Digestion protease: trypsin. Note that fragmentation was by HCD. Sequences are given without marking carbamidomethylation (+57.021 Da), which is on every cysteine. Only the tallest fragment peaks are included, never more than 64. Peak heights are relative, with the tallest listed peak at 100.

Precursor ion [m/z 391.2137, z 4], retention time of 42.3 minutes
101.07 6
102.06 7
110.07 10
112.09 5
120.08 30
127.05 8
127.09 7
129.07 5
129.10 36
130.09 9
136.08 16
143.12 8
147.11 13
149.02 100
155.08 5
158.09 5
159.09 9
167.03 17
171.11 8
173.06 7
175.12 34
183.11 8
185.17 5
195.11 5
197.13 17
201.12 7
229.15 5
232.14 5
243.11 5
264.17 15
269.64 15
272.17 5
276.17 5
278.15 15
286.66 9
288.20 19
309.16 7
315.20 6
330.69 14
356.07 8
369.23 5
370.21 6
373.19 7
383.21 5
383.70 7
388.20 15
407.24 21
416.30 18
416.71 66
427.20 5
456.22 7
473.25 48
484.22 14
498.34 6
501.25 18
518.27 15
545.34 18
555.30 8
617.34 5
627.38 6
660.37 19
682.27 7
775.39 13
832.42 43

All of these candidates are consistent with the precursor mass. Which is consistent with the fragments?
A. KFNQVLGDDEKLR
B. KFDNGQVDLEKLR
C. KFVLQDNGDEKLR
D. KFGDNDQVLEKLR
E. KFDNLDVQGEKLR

Answer: A, KFNQVLGDDEKLR. Matched b and y fragment ions: 14 for A, 5 for B, 7 for C, 5 for D and 7 for E.

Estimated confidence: 0.99
Peaks accounted for:
  101.07 Q immonium
  102.06 E immonium
  112.09 R-NH3 immonium
  120.08 F immonium
  143.12 int LG-CO
  158.09 y1-NH3
  171.11 int LG
  173.06 int GD
  175.12 y1
  243.11 int NQ
  264.17 y4-H2O++
  276.17 b2
  288.20 y2
  330.69 y5++
  373.19 b3-NH3
  388.20 y6++
  416.30 y3
  416.71 y7++
  473.25 y8++
  501.25 b4-NH3
  518.27 b4
  545.34 y4
  617.34 b5
  660.37 y5
  775.39 y6
  832.42 y7